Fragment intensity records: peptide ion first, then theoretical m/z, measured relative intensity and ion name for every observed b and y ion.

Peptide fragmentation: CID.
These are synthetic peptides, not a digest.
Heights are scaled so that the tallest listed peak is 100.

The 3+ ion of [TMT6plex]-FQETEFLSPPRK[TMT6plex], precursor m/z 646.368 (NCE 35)
363.745: 19 = y4²⁺
376.276: 17 = y1
377.239: 15 = b1
407.261: 7 = y5²⁺
463.803: 5 = y6²⁺
505.297: 10 = b2
537.337: 100 = y7²⁺
601.858: 7 = y8²⁺
629.430: 3 = y3
634.340: 19 = b3
652.382: 10 = y9²⁺
716.904: 20 = y10²⁺
726.482: 24 = y4
735.387: 8 = b4
781.414: 46 = b11²⁺
813.514: 19 = y5
864.430: 53 = b5
926.598: 7 = y6
1011.498: 24 = b6
1073.667: 3 = y7
1124.583: 8 = b7
1202.709: 2 = y8
1211.615: 8 = b8

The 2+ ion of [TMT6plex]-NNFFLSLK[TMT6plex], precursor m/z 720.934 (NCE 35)
344.213: 27 = b1
345.242: 4 = y4²⁺
376.276: 71 = y1
458.256: 36 = b2
489.360: 40 = y2
576.392: 100 = y3
605.324: 61 = b3
689.476: 67 = y4
752.393: 61 = b4
836.544: 68 = y5
865.477: 66 = b5
952.509: 38 = b6
983.613: 37 = y6
1065.593: 24 = b7
1097.656: 30 = y7

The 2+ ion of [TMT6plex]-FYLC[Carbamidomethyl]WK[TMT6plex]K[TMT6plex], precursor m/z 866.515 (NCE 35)
376.276: 40 = y1
377.239: 56 = b1
540.302: 97 = b2
596.867: 15 = y5²⁺
653.386: 53 = b3
678.399: 74 = y6²⁺
733.534: 62 = y2
813.417: 45 = b4
919.613: 62 = y3
999.496: 18 = b5
1079.644: 100 = y4
1192.728: 61 = y5
1355.791: 72 = y6
1356.754: 64 = b6

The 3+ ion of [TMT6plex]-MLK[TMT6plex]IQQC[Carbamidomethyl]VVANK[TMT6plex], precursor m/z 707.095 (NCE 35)
361.211: 11 = b1
376.276: 19 = y1
472.822: 24 = b4²⁺
474.295: 11 = b2
561.356: 7 = y3
660.424: 100 = y4
759.493: 30 = y5
779.964: 71 = b9²⁺
815.483: 34 = b10²⁺
823.495: 10 = y10²⁺
831.553: 9 = b3
872.504: 11 = b11²⁺
880.037: 20 = y11²⁺
919.523: 29 = y6
944.637: 10 = b4
1047.582: 16 = y7
1072.695: 9 = b5
1175.640: 9 = y8
1200.754: 4 = b6
1288.724: 4 = y9
1459.853: 1 = b8
1558.921: 1 = b9

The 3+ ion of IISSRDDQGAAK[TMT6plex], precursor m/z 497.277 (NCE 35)
227.175: 7 = b2
376.276: 12 = y1
409.732: 1 = y6²⁺
447.313: 23 = y2
458.230: 5 = b8²⁺
467.246: 1 = y7²⁺
486.741: 3 = b9²⁺
518.350: 3 = y3
522.259: 14 = b10²⁺
557.341: 1 = b5
557.778: 7 = b11²⁺
575.371: 5 = y4
588.812: 2 = y9²⁺
632.328: 100 = y10²⁺
688.870: 5 = y11²⁺